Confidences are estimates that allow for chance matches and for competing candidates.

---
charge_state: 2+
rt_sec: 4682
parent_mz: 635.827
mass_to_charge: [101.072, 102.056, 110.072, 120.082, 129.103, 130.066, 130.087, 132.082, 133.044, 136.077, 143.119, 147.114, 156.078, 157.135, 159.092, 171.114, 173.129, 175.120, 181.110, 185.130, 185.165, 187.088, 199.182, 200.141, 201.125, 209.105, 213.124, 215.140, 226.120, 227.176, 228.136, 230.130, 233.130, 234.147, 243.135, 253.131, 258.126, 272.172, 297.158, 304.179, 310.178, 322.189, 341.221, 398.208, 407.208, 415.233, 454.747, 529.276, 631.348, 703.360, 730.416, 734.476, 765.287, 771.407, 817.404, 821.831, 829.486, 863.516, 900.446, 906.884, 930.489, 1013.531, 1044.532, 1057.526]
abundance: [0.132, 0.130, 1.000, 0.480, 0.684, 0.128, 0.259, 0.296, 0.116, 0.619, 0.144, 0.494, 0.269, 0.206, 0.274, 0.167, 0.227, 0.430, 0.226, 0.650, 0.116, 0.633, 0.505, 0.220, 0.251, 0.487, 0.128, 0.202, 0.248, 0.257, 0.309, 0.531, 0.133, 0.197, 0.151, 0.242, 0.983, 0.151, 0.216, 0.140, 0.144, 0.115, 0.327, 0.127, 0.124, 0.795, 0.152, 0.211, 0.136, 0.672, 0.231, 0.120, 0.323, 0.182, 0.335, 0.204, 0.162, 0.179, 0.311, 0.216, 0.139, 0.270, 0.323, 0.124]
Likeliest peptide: AWIEEINPGNK (99%)
Mods: none
Theoretical neutral mass: 1269.6354 Da
Backbone bonds with an ion: 6 of 10
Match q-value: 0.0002
Protein's organism: Candida albicans
Order not fixed by the main ion series: A1-W2, E5-I6, P8-N10
Explained peaks: b(2) = 258.13 | y(4) = 415.23 | y(1)-18 = 129.10 | a(2) = 230.13 | y(1) = 147.11 | y(8) = 900.45 | Imm-W = 159.09 | y(9) = 1013.53 | y(1)-17 = 130.09 | y(5) = 529.28 | y(7) = 771.41 | Imm-E = 102.06 | y(4)-17 = 398.21

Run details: Material from Candida albicans was analysed. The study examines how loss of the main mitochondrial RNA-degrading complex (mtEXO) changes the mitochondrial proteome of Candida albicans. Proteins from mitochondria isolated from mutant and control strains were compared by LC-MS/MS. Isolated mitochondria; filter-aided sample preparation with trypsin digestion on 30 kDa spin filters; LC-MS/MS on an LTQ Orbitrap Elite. Sample details: material: isolated mitochondria; extract: FASP trypsin digest. Enzyme used for proteolysis: trypsin. Mass spectrometer: LTQ Orbitrap Elite. Fragmentation method: HCD.